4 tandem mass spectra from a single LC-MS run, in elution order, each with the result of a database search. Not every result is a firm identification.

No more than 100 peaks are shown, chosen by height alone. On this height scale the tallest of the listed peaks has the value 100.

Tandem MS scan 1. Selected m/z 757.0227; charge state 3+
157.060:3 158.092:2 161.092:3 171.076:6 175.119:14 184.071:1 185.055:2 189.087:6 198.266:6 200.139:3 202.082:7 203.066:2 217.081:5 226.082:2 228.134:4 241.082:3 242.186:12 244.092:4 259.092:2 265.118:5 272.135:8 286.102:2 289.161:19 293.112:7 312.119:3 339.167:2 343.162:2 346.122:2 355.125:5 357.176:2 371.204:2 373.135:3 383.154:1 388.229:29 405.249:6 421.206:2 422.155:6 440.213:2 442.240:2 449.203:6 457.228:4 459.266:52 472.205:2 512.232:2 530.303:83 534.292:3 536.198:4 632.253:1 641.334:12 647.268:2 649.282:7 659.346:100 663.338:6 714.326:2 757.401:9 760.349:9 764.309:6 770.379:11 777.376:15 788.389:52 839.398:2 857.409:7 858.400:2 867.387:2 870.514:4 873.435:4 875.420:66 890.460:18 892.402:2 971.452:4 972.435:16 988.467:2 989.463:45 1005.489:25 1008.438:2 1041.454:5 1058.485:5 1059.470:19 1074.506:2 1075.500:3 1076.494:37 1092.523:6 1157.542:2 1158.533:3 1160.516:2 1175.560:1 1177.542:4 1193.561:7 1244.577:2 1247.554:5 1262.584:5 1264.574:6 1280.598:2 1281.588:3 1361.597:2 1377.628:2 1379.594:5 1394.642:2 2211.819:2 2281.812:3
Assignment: LKYEENLDSTSNSEEAAVNR
P(correct): 98%
Chemical formula: C93H149N27O39
Matched intensity: 91%
Bonds covered: 18 of 19
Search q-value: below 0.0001
Protein: Hsp90 chaperone protein kinase-targeting subunit (G4LZY4)
Location: 134-153
Assignments:
y1-NH3: 158.092
internal ST-CO: 161.092
internal ST-H2O: 171.076
y1: 175.119
internal SN-H2O: 184.071
internal DS-H2O: 185.055
internal ST: 189.087
internal NL-CO: 200.139
internal SN: 202.082
internal DS: 203.066
internal SE: 217.081
internal EN-H2O: 226.082
internal NL: 228.134
internal EE-H2O: 241.082
b2: 242.186
internal EN: 244.092
internal EE: 259.092
internal YE-CO: 265.118
y2-NH3: 272.135
y2: 289.161
internal YE: 293.112
internal ENL-H2O: 339.167
internal NLD: 343.162
internal SEE: 346.122
internal EEN-H2O: 355.125
internal ENL: 357.176
y3-NH3: 371.204
internal EEN: 373.135
y3: 388.229
b3: 405.249
internal KYE: 421.206
internal YEE: 422.155
y4-NH3: 442.240
y4: 459.266
internal ENLD: 472.205
y5: 530.303
b4: 534.292
internal YEEN: 536.198
y6-H2O: 641.334
y6: 659.346
b5: 663.338
b6-NH3: 760.349
y7-H2O: 770.379
b6: 777.376
y7: 788.389
y8-H2O: 857.409
y8-NH3: 858.400
b7-NH3: 873.435
y8: 875.420
b7: 890.460
y9-H2O: 971.452
y9-NH3: 972.435
b8-NH3: 988.467
y9: 989.463
b8: 1005.489
y10-H2O: 1058.485
y10-NH3: 1059.470
b9-H2O: 1074.506
b9-NH3: 1075.500
y10: 1076.494
b9: 1092.523
y11-NH3: 1160.516
b10-H2O: 1175.560
y11: 1177.542
b10: 1193.561
y12-NH3: 1247.554
b11-H2O: 1262.584
y12: 1264.574
b11: 1280.598
y13-H2O: 1361.597
y13: 1379.594
b12: 1394.642

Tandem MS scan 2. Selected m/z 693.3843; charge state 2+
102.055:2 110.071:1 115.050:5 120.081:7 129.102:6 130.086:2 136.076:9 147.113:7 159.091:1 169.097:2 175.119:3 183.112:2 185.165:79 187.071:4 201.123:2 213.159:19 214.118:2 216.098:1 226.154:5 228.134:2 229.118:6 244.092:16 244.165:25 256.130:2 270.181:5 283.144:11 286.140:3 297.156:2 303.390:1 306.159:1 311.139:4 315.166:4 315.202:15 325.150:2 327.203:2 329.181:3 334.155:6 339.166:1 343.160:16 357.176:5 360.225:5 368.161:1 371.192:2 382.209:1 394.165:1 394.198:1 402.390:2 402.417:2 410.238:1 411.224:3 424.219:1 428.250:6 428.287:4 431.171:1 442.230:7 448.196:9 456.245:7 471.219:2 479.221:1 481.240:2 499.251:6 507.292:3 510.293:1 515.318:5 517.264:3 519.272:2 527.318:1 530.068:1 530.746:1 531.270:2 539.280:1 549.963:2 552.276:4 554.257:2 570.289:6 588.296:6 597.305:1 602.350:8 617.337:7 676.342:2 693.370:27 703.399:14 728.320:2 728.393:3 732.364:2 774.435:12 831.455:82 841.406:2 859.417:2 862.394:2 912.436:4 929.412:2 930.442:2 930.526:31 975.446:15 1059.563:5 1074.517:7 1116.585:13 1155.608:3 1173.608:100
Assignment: VIGGEVGATSSLAPK
P(correct): 99%
Chemical formula: C60H104N16O21
Matched intensity: 70%
Bonds covered: 13 of 14
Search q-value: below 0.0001
Protein: Large ribosomal subunit protein uL11 (G4V9G5)
Location: 17-31
Assignments:
imm(E): 102.055
internal GG: 115.050
y1-H2O: 129.102
y1-NH3: 130.086
y1: 147.113
internal AP: 169.097
internal SL-H2O: 183.112
a2: 185.165
internal GE: 187.071
internal SL: 201.123
b2: 213.159
y2-H2O: 226.154
internal IGG: 228.134
internal EV: 229.118
internal GGE: 244.092
y2: 244.165
b3: 270.181
internal GEV: 286.140
y3: 315.202
b4: 327.203
internal VGAT: 329.181
internal GGEV: 343.160
internal IGGE: 357.176
a5: 428.250
y4: 428.287
b5: 456.245
y5: 515.318
y6: 602.350
y7: 703.399
y8: 774.435
y9: 831.455
y10: 930.526
y11: 1059.563
y12: 1116.585
y13-H2O: 1155.608
y13: 1173.608

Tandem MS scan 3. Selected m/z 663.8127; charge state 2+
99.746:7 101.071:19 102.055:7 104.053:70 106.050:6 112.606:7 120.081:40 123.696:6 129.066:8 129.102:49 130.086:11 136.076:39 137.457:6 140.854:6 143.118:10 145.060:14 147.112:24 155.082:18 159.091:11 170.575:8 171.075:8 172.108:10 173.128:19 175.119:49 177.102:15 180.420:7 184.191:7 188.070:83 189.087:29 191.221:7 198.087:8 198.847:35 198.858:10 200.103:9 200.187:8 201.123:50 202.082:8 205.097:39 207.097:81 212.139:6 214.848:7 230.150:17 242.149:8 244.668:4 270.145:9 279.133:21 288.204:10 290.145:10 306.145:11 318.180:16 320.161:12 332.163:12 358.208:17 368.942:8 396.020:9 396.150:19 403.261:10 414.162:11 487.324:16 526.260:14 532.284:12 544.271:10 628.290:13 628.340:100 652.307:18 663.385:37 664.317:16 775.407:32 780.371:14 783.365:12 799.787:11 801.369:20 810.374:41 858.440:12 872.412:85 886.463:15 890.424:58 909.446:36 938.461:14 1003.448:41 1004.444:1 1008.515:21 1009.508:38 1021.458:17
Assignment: QASSGITSSAMVTS
P(correct): 90%
Chemical formula: C52H91N15O23S
Matched intensity: 29%
Bonds covered: 6 of 13
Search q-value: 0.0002
Protein: Histone H2A (G4VN61)
Location: 143-156
Assignments:
a1: 101.071
imm(M): 104.053
y1: 106.050
a2: 172.108
y2-H2O: 189.087
b2: 200.103
y2: 207.097
internal MVT: 332.163
b5-NH3: 414.162
b6-H2O: 526.260
b6: 544.271
b7-NH3: 628.290
y8: 783.365
b9-H2O: 801.369
b10-H2O: 872.412
b10: 890.424
b11-H2O: 1003.448
b11-H2O isotope: 1004.444
b11: 1021.458

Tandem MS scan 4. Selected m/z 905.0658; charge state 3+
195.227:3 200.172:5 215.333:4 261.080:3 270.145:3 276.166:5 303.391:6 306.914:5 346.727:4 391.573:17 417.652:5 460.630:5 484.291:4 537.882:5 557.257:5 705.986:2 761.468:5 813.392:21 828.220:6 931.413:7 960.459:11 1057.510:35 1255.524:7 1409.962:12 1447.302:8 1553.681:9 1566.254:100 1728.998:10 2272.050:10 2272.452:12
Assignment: STVGEPM[+15.9949]NVDDFFGGSPFGGFFETR
P(correct): 60%
Assignments:
b3-H2O: 270.145
y2: 276.166
y7: 813.392
b9: 931.413
y8: 960.459
y9: 1057.510

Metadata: Biological source: Schistosoma mansoni. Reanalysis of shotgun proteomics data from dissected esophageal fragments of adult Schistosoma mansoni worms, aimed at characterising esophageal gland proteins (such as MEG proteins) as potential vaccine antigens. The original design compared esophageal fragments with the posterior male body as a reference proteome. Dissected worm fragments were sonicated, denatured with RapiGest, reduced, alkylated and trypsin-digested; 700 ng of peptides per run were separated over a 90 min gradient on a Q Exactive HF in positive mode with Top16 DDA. Recorded for this sample: material: esophageal fragment of adult worm; time: adult, 45 days after mouse infection. Proteins were proteolysed with trypsin. The data come from Q Exactive HF.